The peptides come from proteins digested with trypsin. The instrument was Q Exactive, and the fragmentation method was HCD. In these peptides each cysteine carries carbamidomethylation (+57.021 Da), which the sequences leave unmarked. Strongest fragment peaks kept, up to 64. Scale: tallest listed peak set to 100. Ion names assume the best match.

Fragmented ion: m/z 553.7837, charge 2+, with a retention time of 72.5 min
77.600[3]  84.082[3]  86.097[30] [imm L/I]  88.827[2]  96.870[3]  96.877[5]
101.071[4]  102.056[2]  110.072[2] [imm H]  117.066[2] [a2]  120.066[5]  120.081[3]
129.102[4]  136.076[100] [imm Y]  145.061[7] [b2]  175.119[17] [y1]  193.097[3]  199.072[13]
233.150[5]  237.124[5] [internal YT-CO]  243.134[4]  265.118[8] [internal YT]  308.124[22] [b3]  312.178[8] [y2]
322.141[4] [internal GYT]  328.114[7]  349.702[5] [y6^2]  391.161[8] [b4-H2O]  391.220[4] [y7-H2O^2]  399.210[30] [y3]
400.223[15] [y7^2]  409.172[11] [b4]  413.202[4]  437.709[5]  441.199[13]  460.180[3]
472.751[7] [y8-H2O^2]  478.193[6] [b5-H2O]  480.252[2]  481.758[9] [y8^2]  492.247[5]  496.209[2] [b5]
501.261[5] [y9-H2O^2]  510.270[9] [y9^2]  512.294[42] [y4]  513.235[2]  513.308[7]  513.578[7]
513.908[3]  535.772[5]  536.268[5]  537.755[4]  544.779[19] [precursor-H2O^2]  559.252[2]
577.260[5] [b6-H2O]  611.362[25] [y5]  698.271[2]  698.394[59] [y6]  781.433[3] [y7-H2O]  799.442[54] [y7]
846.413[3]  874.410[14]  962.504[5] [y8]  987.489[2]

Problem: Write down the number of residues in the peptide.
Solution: Residue count: 10.

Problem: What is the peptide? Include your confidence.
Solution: {"SGYTSVISHR": 0.99}